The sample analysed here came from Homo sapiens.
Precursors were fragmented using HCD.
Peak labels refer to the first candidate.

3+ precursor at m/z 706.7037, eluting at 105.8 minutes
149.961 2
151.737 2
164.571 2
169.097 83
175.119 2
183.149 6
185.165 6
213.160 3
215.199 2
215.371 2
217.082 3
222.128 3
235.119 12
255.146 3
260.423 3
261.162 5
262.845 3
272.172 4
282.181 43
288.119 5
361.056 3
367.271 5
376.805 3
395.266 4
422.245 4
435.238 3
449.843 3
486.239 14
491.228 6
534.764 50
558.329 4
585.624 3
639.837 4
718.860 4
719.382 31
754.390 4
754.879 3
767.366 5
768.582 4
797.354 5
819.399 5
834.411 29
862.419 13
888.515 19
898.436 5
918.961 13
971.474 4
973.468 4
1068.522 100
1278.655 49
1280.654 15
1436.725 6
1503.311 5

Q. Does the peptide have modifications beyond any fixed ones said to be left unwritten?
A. None to report.

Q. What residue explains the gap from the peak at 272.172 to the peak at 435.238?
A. Difference 163.066, in line with tyrosine (Y) (residue mass 163.063).

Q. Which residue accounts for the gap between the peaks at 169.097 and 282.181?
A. A residue mass of 113.084, that of leucine or isoleucine (L/I), matches the observed gap of 113.084.

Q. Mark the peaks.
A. 1068.522 = y9 | 169.097 = b2 | 534.764 = y9(2+) | 1278.655 = y11 | 282.181 = b3 | 719.382 = y6 | 834.411 = y7 | 486.239 = y8(2+) | 862.419 = y16(2+) | 918.961 = y17(2+) | 235.119 = int(PH) | 1436.725 = y13 | 288.119 = int(SEA) | 367.271 = a4 | 971.474 = y8 | 754.390 = y14(2+) | 639.837 = y11(2+) | 395.266 = b4 | 272.172 = y2 | 718.860 = y13(2+) | 435.238 = y3 | 217.082 = int(SE) | 255.146 = y2-NH3 | 175.119 = y1

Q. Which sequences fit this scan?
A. PAILSEASAPIPHDGNLYPR - 99%

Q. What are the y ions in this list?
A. y1, y2, y3, y6, y7, y8, y9, y11, y13, y14, y16 and y17.